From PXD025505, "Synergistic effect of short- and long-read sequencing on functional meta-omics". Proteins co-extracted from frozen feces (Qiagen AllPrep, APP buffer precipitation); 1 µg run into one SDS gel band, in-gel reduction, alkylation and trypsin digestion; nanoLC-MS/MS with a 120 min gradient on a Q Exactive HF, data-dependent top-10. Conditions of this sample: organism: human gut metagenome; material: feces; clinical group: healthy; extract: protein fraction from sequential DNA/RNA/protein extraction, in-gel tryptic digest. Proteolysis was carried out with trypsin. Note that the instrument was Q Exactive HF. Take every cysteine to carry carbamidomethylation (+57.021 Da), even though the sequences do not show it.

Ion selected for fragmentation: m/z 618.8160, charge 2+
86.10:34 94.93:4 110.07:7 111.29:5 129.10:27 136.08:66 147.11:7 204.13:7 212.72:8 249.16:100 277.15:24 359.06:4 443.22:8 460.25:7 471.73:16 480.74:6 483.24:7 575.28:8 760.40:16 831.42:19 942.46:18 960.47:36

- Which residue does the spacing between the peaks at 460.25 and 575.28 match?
  The match is aspartate (D): gap 115.03, residue mass 115.03.

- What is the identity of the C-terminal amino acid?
  K (lysine).

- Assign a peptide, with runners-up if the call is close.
  YIEAGKDQQGK 99%

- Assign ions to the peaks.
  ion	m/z
y1	147.11
y2	204.13
y4	460.25
y5	575.28
y7	760.40
y8	831.42
y9	960.47
y9++	480.74
b2	277.15
y1-H2O	129.10
y4-NH3	443.22
y9-H2O	942.46
y9-H2O++	471.73
a2	249.16
immonium L/I	86.10
immonium Y	136.08

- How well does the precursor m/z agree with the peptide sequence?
  Against the calculated m/z of 618.8146, the error is +2.3 ppm.

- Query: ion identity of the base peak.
  Peak m/z 249.16 -> a2: the first 2 residues (YI), charge 1+, minus CO.